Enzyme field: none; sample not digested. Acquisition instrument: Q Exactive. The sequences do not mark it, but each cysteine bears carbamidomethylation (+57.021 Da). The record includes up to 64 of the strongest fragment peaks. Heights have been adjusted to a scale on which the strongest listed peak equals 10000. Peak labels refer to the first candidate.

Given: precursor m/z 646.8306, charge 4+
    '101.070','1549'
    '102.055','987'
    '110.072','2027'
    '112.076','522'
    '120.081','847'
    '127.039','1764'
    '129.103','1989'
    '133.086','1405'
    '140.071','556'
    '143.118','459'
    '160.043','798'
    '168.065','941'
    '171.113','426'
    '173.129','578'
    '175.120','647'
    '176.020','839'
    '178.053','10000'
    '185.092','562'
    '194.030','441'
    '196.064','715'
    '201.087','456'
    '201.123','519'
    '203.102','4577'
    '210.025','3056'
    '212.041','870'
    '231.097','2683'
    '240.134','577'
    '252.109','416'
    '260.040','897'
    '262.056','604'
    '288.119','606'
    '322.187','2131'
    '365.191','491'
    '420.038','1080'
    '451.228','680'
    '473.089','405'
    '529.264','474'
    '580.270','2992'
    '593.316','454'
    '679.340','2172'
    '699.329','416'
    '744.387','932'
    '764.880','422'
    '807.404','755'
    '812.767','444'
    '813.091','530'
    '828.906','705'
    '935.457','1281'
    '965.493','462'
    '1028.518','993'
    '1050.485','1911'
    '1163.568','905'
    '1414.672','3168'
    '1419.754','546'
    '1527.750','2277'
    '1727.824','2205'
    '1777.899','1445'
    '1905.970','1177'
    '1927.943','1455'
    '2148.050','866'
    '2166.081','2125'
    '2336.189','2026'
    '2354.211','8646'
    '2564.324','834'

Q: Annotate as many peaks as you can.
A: y21 (2354.211); a2 (203.102); y12 (1414.672); y4 (580.270); b2 (231.097); y13 (1527.750); y15 (1727.824); y5 (679.340); y2 (322.187); y19-H2O (2166.081); Imm-H (110.072); y21-H2O (2336.189); y8 (1050.485); Imm-Q (101.070); y17 (1927.943); b17 (1777.899); y7 (935.457); b18 (1905.970); y18++ (1028.518); Imm-E (102.055); b7 (744.387); y9 (1163.568); Imm-F (120.081); y6 (807.404); y14++ (828.906); y3 (451.228); y1 (175.120); b3 (288.119); int SL-CO (173.129); int SL (201.123); int LGGH (365.191); b5 (529.264); int GL-CO (143.118); int AE (201.087); b17+++ (593.316); int GL (171.113); y12-NH3++ (699.329); int GGH (252.109)

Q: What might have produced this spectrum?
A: TEGLQKSLAELGGHLDQQVEEFR 99%

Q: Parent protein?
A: Apolipoprotein A-IV (APOA4, P06727), residues 282 to 304.